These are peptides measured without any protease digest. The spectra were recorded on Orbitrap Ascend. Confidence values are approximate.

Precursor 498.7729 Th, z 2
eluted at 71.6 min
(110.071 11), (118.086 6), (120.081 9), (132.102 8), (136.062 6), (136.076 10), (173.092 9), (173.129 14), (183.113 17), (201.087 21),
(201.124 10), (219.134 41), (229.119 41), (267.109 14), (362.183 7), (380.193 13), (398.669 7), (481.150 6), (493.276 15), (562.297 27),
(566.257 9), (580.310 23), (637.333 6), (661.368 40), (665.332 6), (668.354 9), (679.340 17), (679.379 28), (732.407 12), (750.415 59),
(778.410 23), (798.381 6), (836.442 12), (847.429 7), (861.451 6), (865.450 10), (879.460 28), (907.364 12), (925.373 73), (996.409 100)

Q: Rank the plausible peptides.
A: HEILSVAEV (prob. 0.99)

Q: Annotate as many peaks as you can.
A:
ion	m/z
y1 +V	118.086
b2 +HE	267.109
b3 +I	380.193
b4 +L	493.276
b5 +S	580.310
b6 +V	679.379
b7 +A	750.415
b8 +E	879.460
y2-18	229.119
b3-18	362.183
b5-18	562.297
b6-18	661.368
b7-18	732.407
b8-18	861.451
AE-28 internal	173.092
LS-28 internal	173.129
LS-18 internal	183.113
AE internal	201.087
LS internal	201.124
immonium H	110.071

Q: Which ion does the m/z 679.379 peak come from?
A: That peak, m/z 679.379, is b6: the first 6 residues (HEILSV), charge 1+.